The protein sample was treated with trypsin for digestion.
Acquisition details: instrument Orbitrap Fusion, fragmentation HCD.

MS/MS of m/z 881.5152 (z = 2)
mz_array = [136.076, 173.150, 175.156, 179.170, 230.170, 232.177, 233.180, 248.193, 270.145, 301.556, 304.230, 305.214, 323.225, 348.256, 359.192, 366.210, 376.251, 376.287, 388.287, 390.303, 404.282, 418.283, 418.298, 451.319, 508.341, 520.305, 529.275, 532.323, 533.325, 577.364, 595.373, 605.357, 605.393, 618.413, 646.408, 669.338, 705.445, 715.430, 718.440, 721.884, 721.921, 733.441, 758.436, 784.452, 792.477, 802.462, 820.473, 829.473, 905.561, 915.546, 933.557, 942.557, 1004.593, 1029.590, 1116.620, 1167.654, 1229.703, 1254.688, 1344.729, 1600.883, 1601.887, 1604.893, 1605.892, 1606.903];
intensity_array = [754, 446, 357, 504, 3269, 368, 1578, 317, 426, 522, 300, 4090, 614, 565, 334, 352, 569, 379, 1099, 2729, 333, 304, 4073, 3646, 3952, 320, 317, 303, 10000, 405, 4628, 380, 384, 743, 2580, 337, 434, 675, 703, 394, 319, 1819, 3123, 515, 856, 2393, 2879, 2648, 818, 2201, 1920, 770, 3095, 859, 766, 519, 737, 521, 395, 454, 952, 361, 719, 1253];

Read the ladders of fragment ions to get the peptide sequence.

Converting the precursor at m/z 881.5152 (2+) to neutral mass gives 1761.016 Da.

y ions in order from the C-terminus, measured from water plus a proton (19.018):
y1 451.319: +432.301 = K(+304.21)
y2 508.341: +57.022 = G
y3 595.373: +87.032 = S
y4 758.436: +163.063 = Y
y5 829.473: +71.037 = A
y6 942.557: +113.084 = L/I
y7 1029.590: +87.033 = S
y8 1116.620: +87.030 = S
y9 1229.703: +113.083 = L/I
y10 1344.729: +115.026 = D
Delta (MH+ - last y): 417.29 = L/I with the terminal +304.21

b ions, from the N-terminus, starting at a proton (1.007):
b1 418.298: +417.291 = L/I with the terminal +304.21
b2 533.325: +115.027 = D
b3 646.408: +113.083 = L/I
b4 733.441: +87.033 = S
b5 820.473: +87.032 = S
b6 933.557: +113.084 = L/I
b7 1004.593: +71.036 = A
b8 1167.654: +163.061 = Y
b9 1254.688: +87.034 = S
Spacing between the final b ion and MH+ minus water: 489.32 = a gap that fits G + K(+304.21) (order open)

The match is the peptide [TMTpro]-LDLSSLAYSGK[TMTpro]. Its calculated mass is 1761.017 Da. The steps do not tell L from I, so the letters chosen there are not shown by the ladders.

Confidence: 0.99
Peak assignments: 533.325 b2, 595.373 y3, 305.214 intact tag, 418.298 b1, 508.341 y2, 451.319 y1, 758.436 y4, 1004.593 b7, 820.473 b5, 390.303 a1, 829.473 y5, 646.408 b3, 802.462 b5-H2O, 915.546 b6-H2O, 933.557 b6, 733.441 b4, 1029.590 y7, 792.477 a5, 905.561 a6, 942.557 y6, 1116.620 y8, 136.076 Y immonium, 618.413 a3, 1229.703 y9, 715.430 b4-H2O, 1254.688 b9, 1167.654 b8, 705.445 a4, 577.364 y3-H2O, 1344.729 y10, 359.192 internal SSLA